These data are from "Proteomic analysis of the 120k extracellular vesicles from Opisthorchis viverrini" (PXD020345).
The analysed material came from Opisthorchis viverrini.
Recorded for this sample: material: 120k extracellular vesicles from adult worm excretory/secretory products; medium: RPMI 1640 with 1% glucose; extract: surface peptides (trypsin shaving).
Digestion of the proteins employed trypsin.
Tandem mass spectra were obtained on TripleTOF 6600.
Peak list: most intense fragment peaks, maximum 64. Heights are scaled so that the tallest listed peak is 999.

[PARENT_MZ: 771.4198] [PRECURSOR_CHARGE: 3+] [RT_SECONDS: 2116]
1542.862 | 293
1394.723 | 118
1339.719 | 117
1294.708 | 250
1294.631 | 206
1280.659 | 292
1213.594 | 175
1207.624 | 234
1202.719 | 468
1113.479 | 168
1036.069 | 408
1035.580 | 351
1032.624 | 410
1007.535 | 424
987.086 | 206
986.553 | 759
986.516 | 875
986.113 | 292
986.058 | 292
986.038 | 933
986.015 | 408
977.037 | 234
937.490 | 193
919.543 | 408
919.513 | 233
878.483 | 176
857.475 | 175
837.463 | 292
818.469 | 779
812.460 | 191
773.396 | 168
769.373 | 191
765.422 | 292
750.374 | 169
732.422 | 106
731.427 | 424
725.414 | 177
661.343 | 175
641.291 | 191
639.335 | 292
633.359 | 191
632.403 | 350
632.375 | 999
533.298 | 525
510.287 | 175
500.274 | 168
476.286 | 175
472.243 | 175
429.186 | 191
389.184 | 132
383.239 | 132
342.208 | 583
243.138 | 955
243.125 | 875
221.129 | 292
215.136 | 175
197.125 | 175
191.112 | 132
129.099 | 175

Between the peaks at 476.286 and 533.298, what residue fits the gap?
Peak-to-peak difference 57.012; matches glycine (G), residue mass 57.021.

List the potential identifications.
IEVPAEMPDKAVLTSVVGTSLR
Reliability: 99%
Close rivals: none close

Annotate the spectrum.
215.136,a2
243.138,b2
342.208,b3
476.286,y4
510.287,b5
533.298,y5
632.375,y6
639.335,b6
731.427,y7
765.422,precursor-H2O 3+
818.469,y8
837.463,y16 2+
919.513,y9
937.490,y18 2+
977.037,y19-H2O 2+
986.038,y19 2+
1032.624,y10
1035.580,y20 2+
1202.719,y12
1280.659,b12
1542.862,y15

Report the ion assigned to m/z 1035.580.
At m/z 1035.580: y20 2+, corresponding to the last 20 residues (VPAEMPDKAVLTSVVGTSLR), charge 2+.

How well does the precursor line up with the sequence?
Using the theoretical m/z of 771.4225, one obtains an error of -3.5 ppm.